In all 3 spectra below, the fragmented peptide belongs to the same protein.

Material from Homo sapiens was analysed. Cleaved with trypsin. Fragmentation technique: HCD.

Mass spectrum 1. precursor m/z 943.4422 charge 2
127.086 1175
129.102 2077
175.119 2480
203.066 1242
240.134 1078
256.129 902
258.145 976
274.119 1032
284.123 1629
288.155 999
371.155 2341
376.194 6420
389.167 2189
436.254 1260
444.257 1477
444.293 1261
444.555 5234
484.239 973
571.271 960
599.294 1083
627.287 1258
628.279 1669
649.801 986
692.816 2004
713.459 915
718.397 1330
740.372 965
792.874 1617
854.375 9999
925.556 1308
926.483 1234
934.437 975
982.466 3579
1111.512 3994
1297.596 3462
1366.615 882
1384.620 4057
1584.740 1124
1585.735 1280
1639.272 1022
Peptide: N(+0.98)SVSLSWEKPEHDGGSR [very high, 99%]
Ions assigned:
175.119  y_1
203.066  b_2
240.134  internal EK-H2O
258.145  internal EK
274.119  internal SW
284.123  b_3-H2O
288.155  internal SLS
371.155  b_4-H2O
376.194  y_4
389.167  b_4
484.239  b_5-H2O
571.271  b_6-H2O
628.279  y_6
692.816  y_12++
792.874  y_14++
854.375  y_8
934.437  precursor-H2O++
982.466  y_9
1111.512  y_10
1297.596  y_11
1366.615  y_12-H2O
1384.620  y_12
1584.740  y_14
1585.735  y_14 isotope

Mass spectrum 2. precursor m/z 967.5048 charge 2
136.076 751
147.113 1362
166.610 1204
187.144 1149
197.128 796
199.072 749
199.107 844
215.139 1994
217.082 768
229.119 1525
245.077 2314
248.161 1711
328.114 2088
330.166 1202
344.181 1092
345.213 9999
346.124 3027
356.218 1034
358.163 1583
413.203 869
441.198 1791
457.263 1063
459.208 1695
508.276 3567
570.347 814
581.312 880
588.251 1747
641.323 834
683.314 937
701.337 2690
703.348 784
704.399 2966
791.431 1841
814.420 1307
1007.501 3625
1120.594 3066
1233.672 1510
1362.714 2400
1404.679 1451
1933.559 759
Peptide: IN(+0.98)ETLELLSESPVYPTK [very high, 99%]
Ions assigned:
136.076  imm Y
147.113  y_1
187.144  internal TL-CO
197.128  internal PV
199.072  internal SE-H2O
199.107  internal PT
215.139  internal TL
217.082  internal SE
229.119  b_2
245.077  internal N(+0.98)E
248.161  y_2
328.114  internal N(+0.98)ET-H2O
330.166  a_3
344.181  internal ETL
345.213  y_3
346.124  internal N(+0.98)ET
356.218  internal LEL
358.163  b_3
413.203  internal ESPV
441.198  b_4-H2O
457.263  internal TLEL
459.208  b_4
508.276  y_4
701.337  b_6
704.399  y_6
791.431  y_7
814.420  b_7
1007.501  y_9
1120.594  y_10
1233.672  y_11
1362.714  y_12

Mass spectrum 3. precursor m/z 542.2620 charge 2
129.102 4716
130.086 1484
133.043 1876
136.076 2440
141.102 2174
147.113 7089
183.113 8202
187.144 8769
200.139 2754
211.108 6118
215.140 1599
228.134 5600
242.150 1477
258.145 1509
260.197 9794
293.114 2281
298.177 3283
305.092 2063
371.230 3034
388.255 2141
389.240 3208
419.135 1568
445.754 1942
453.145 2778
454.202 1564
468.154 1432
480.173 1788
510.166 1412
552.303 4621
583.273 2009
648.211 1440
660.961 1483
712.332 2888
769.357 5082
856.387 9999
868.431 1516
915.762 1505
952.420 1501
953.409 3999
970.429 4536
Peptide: LNSGC(+57.02)YELK [very high, 99%]
Ions assigned:
129.102  y_1-H2O
130.086  y_1-NH3
133.043  imm C(cam)
136.076  imm Y
147.113  y_1
200.139  a_2
211.108  b_2-NH3
228.134  b_2
260.197  y_2
293.114  internal YE
305.092  internal SGC(+57.02)
371.230  y_3-H2O
389.240  y_3
419.135  internal NSGC(+57.02)
453.145  internal C(+57.02)YE
468.154  internal SGC(+57.02)Y
510.166  internal GC(+57.02)YE
552.303  y_4
712.332  y_5
769.357  y_6
856.387  y_7
952.420  y_8-H2O
953.409  y_8-NH3
970.429  y_8

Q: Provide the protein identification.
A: Titin (TTN, Q8WZ42).